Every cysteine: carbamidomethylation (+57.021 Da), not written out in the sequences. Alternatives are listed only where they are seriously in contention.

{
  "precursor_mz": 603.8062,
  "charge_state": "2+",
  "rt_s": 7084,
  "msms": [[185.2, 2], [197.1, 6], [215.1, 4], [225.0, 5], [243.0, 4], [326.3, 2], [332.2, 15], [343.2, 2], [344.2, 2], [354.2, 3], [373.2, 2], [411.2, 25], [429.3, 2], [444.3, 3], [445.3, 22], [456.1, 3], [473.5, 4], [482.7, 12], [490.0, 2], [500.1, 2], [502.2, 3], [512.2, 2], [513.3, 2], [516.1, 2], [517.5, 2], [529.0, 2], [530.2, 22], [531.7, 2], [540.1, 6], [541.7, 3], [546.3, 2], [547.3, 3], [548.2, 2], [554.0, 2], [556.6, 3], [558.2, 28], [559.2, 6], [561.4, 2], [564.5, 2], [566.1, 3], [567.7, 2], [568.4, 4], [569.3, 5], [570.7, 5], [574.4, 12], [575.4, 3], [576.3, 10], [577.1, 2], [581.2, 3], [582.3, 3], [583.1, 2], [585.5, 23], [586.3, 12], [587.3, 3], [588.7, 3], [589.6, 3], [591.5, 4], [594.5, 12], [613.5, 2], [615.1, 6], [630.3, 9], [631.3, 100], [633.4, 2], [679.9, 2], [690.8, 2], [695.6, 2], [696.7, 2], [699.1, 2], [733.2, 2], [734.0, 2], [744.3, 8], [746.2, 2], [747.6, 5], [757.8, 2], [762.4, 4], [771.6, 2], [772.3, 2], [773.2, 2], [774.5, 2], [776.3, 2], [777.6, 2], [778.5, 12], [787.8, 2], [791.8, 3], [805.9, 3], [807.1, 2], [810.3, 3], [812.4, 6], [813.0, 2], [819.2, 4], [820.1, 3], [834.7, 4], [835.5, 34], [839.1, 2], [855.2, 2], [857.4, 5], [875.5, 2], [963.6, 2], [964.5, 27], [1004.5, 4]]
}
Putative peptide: EIEGFGELFR[Label:13C(6)15N(4)] (50%); alternatively ELEGFGELFR[Label:13C(6)15N(4)] (50%)
Neutral mass: 1205.598 Da
Annotated peaks, taking the likeliest candidate:
631.3,y5
835.5,y7
558.2,b5-H2O
964.5,y8
411.2,b4-H2O
445.3,y3
332.2,y2
482.7,y8++
778.5,y6
574.4,y4
576.3,b5
744.3,b7-H2O
559.2,b5-H2O M+1
225.0,b2-H2O
857.4,b8-H2O
1004.5,b9-H2O
215.1,a2
762.4,b7
575.4,y4 M+1
354.2,b3-H2O
633.4,b6
344.2,a3
875.5,b8
577.1,b5 M+1
185.2,y1

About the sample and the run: The sample comes from Staphylococcus aureus subsp. aureus str. Newman. Digestion enzyme: trypsin. The method of fragmentation was CID. Fragment masses are of low resolution, good to about 0.5 m/z.